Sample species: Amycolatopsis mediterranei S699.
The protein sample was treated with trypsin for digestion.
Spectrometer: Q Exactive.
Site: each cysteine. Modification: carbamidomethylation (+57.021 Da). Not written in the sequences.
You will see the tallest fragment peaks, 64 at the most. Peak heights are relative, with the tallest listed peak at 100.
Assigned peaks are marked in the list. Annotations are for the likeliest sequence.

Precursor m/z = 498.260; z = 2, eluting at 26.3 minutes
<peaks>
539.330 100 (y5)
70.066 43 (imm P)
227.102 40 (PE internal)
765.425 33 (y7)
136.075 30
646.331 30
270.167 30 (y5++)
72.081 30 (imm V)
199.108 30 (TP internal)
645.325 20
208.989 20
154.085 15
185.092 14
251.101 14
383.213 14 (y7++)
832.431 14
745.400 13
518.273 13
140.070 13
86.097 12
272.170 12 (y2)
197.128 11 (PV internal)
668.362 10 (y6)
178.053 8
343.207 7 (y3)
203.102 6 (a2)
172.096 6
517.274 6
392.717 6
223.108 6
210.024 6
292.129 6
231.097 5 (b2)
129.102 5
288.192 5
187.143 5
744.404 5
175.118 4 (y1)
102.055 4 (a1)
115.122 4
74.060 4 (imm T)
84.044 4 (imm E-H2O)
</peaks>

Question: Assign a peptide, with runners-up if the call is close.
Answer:
- ETPEPVAPR	very strong, 99%

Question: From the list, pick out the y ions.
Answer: y1, y2, y3, y5, y6 and y7.

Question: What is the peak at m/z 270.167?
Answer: The peak at m/z 270.167 belongs to y5++, i.e. the last 5 residues (PVAPR), charge 2+.

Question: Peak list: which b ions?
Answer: b2.